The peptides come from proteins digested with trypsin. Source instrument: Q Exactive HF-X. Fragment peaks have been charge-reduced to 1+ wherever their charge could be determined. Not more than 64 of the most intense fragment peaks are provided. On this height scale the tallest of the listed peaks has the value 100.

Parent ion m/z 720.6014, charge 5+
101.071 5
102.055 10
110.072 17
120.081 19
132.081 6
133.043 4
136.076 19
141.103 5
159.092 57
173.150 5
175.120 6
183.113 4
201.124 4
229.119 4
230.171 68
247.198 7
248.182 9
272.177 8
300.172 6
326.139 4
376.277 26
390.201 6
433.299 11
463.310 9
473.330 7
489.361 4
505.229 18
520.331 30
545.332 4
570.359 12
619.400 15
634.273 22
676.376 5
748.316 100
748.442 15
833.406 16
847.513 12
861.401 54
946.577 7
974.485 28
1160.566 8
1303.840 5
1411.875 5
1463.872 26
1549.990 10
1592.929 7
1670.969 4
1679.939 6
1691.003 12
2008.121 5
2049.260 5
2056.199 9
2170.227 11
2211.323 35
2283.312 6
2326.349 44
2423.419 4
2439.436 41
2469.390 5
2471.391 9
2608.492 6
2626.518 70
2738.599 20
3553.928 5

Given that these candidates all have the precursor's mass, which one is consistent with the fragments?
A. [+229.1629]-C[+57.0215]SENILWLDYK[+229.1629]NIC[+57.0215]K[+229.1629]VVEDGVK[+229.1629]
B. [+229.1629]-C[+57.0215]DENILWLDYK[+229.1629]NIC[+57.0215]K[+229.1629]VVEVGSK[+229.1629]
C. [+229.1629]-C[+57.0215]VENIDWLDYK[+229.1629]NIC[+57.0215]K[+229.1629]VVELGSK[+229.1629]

[+229.1629]-C[+57.0215]DENILWLDYK[+229.1629]NIC[+57.0215]K[+229.1629]VVEVGSK[+229.1629], labeled B. Matched b and y ions: 3 for A, 21 for B and 4 for C.

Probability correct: 99%
Assigned peaks: 748.316 [b4]; 230.171 [intact tag]; 159.092 [imm(W)]; 861.401 [b5]; 2326.349 [y14]; 2439.436 [y15]; 2211.323 [y13]; 520.331 [y3]; 974.485 [b6]; 1463.872 [y9]; 376.277 [y1]; 634.273 [b3]; 2738.599 [y17]; 136.076 [imm(Y)]; 505.229 [b2]; 833.406 [a5]; 748.442 [y5]; 619.400 [y4]; 847.513 [y6]; 1691.003 [y11]; 102.055 [imm(E)]; 463.310 [y2]; 1160.566 [b7]; 272.177 [internal LW-CO]; 946.577 [y7]; 390.201 [b1]; 300.172 [internal LW]; 2608.492 [y16-NH3]; 1303.840 [y8]; 133.043 [imm(C(cam))]; 229.119 [internal LD]; 201.124 [internal LD-CO]